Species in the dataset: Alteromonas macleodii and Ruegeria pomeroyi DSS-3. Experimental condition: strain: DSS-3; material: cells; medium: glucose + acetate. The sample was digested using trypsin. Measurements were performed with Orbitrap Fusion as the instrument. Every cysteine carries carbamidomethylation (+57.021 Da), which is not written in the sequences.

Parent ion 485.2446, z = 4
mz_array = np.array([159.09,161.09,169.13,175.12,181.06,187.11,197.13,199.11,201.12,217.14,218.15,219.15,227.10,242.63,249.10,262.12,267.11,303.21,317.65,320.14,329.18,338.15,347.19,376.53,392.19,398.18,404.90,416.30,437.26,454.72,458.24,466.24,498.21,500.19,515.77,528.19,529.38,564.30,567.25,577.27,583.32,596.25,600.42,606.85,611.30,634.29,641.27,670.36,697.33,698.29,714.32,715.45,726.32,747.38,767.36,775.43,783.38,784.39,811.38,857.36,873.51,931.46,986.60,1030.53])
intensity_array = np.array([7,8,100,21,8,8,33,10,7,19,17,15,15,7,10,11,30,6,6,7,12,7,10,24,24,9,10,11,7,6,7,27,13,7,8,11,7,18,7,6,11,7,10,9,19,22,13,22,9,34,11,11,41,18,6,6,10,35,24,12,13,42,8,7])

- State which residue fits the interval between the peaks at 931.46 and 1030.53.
  The spacing comes out at 99.07. That corresponds to valine (V), residue mass 99.07.

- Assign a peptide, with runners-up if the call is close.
  GGM(ox)EHLGLPVFNSVHEAK (firm)

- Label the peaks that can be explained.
  218.15 = y2; 347.19 = y3; 242.63 = y4²⁺; 583.32 = y5; 670.36 = y6; 784.39 = y7; 931.46 = y8; 466.24 = y8²⁺; 1030.53 = y9; 515.77 = y9²⁺; 564.30 = y10²⁺; 376.53 = y10³⁺; 528.19 = b5; 641.27 = b6; 698.29 = b7; 811.38 = b8; 454.72 = b9²⁺; 201.12 = y2-NH3; 329.18 = y3-H2O; 767.36 = y7-NH3; 577.27 = b6-CH4SO; 634.29 = b7-CH4SO; 747.38 = b8-CH4SO; 500.19 = a5; 783.38 = a8; 320.14 = int. HEA-H2O; 338.15 = int. HEA

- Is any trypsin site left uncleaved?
  No site was missed.

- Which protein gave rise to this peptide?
  Succinate--CoA ligase [ADP-forming] subunit alpha (sucD, Q5LXC5, Ruegeria pomeroyi), residues 44 to 61.

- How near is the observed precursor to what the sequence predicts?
  From the calculated m/z, 485.2439, an error of +1.4 ppm follows.

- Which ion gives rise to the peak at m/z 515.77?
  The ion at m/z 515.77 is y9²⁺, corresponding to the last 9 residues (VFNSVHEAK), charge 2+.